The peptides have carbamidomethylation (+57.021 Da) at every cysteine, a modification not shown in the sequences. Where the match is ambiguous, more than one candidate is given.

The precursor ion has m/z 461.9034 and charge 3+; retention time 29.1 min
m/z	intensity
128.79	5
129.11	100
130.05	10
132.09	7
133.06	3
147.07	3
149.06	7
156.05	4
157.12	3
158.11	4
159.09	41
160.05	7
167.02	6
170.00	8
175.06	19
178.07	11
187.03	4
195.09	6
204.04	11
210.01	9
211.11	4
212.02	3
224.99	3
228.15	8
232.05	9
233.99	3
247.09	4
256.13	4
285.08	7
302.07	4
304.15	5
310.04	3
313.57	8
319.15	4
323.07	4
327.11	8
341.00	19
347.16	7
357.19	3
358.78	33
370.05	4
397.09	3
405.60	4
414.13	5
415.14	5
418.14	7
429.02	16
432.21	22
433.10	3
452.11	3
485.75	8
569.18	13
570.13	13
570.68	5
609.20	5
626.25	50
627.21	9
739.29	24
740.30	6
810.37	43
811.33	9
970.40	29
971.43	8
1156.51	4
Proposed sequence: VKWCAIGHQER
Confidence in the match: very strong, 99%
Mods: only the fixed ones | Calculated mass: 1382.6877 Da | Neutral mass: 1382.688 Da | Order not shown by the fragments: none
Identified fragments:
626.25 → y5
810.37 → y7
159.09 → immonium W
970.40 → y8
739.29 → y6
432.21 → y3
175.06 → y1
429.02 → y10 3+
570.13 → y9-NH3 2+ or y9-H2O 2+
569.18 → y4
627.21 → y5 M+1
811.33 → y7 M+1
313.57 → y5 2+
971.43 → y8 M+1
485.75 → y8 2+
228.15 → b2
285.08 → y4 2+
304.15 → y2
609.20 → y5-NH3
415.14 → y3-NH3
405.60 → y7 2+
158.11 → y1-NH3
323.07 → b5 2+
1156.51 → y9
370.05 → y6 2+
433.10 → y3 M+1

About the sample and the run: Protein cleavage by trypsin. Fragmentation was carried out by HCD. Fragment masses are of low resolution, good to about 0.5 m/z.